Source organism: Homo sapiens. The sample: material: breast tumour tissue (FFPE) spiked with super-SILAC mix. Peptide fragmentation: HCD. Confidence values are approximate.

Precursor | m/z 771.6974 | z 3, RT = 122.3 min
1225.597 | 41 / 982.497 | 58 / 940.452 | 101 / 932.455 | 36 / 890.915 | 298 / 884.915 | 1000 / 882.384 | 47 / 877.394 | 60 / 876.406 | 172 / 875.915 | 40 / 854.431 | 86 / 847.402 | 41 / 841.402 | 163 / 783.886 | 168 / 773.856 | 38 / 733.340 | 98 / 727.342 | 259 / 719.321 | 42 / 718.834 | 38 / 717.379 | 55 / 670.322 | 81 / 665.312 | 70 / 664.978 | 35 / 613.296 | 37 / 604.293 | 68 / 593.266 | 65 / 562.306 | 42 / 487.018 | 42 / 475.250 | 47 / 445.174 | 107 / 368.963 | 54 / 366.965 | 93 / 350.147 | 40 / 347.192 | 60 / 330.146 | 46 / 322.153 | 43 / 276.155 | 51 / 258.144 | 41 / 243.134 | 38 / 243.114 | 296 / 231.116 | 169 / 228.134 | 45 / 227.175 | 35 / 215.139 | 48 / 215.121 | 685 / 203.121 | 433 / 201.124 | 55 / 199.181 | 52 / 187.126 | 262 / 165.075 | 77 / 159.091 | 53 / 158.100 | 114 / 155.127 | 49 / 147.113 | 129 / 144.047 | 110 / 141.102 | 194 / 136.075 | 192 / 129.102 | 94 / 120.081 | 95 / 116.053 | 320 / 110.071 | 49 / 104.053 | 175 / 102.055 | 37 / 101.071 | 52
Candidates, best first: {"EGKMVSDINNGWQHLEQAEK": 0.90}
Mods: none
Elemental formula: C98H153N29O34S
Explained intensity: 40%
Backbone bonds with an ion: 14 of 19
From protein: Alpha-actinin-4 (ACTN4, O43707)
Neutral mass: 2312.070 Da
Matched peaks:
101.071 → Q immonium
102.055 → a1
104.053 → M immonium
110.071 → H immonium
129.102 → y1-H2O
147.113 → y1
159.091 → W immonium
258.144 → y2-H2O
276.155 → y2
347.192 → y3
475.250 → y4
604.293 → y5
613.296 → y10^2+
670.322 → y11^2+
717.379 → y6
718.834 → y12-NH3^2+
727.342 → y12^2+
783.886 → y13^2+
841.402 → y14^2+
854.431 → y7
875.915 → y15-H2O^2+
876.406 → y15-NH3^2+
884.915 → y15^2+
982.497 → y8
1225.597 → y10